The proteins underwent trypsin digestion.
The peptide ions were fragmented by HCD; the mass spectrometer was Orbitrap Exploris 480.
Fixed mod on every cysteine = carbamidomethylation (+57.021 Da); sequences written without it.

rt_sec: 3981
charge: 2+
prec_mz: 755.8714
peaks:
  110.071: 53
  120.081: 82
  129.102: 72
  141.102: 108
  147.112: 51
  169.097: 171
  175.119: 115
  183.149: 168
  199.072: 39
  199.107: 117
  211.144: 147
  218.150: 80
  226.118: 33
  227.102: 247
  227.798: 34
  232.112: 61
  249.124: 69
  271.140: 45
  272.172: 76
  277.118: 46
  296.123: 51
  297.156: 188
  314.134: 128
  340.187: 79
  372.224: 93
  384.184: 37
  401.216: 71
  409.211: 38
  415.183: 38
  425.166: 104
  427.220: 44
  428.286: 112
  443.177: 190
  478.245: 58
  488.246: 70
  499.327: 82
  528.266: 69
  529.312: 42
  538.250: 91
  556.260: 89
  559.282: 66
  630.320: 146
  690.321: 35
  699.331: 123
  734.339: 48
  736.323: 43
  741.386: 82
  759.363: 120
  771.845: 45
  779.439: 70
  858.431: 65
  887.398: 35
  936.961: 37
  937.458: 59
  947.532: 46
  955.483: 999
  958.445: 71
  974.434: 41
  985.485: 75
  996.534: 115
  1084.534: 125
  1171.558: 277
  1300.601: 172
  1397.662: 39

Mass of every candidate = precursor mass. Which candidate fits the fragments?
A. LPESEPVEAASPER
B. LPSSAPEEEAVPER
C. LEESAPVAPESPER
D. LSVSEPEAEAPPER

Which one? A, LPESEPVEAASPER.

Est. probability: 0.99
Annotated peaks: 175.12 = y(1); 401.22 = y(3); 488.25 = y(4); 559.28 = y(5); 630.32 = y(6); 759.36 = y(7); 858.43 = y(8); 955.48 = y(9); 478.25 = y(9)²⁺; 1084.53 = y(10); 1171.56 = y(11); 1300.60 = y(12); 1397.66 = y(13); 699.33 = y(13)²⁺; 211.14 = b(2); 340.19 = b(3); 427.22 = b(4); 556.26 = b(5); 384.18 = y(3)-NH3; 690.32 = y(13)-H2O²⁺; 409.21 = b(4)-H2O; 538.25 = b(5)-H2O; 183.15 = a(2); 528.27 = a(5); 199.11 = PE-CO internal; 227.10 = PE internal; 296.12 = PES-H2O internal; 314.13 = PES internal; 443.18 = PESE internal